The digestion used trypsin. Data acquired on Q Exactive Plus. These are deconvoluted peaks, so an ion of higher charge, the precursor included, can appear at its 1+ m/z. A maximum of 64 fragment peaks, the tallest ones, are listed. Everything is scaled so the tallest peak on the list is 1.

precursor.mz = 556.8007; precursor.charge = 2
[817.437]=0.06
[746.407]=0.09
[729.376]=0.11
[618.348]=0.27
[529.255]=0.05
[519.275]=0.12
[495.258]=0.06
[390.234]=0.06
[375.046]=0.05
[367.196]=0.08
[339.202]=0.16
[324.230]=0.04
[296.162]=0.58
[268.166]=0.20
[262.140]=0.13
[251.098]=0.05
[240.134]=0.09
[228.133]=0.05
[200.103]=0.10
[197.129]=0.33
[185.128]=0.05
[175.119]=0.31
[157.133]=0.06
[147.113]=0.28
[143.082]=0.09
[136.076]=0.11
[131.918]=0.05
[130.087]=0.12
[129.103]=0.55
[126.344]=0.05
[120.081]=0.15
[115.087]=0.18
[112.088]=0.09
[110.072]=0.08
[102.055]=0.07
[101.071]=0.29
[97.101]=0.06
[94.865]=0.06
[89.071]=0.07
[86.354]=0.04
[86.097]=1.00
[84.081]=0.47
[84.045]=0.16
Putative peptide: [Gln->pyro-Glu]-QLAAQVEKDK
How sure: very high, 99%
Mass error: -0.4 ppm; Share of listed intensity explained: 81%; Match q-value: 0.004; Observed mass: 1111.587 Da; Residues the ladder does not order: Q1-A3
Interpreted peaks: {"84.045": "a1", "84.081": "immonium K-NH3", "86.097": "immonium L/I", "101.071": "immonium Q", "102.055": "immonium E", "115.087": "internal AA-CO", "129.103": "y1-H2O", "130.087": "y1-NH3", "143.082": "internal AA", "147.113": "y1", "157.133": "internal LA-CO", "185.128": "internal LA", "197.129": "a2", "200.103": "internal AQ", "228.133": "internal QV", "262.140": "y2", "268.166": "a3", "296.162": "b3", "339.202": "a4", "367.196": "b4", "390.234": "y3", "495.258": "b5", "519.275": "y4", "618.348": "y5", "729.376": "y6-NH3", "746.407": "y6", "817.437": "y7"}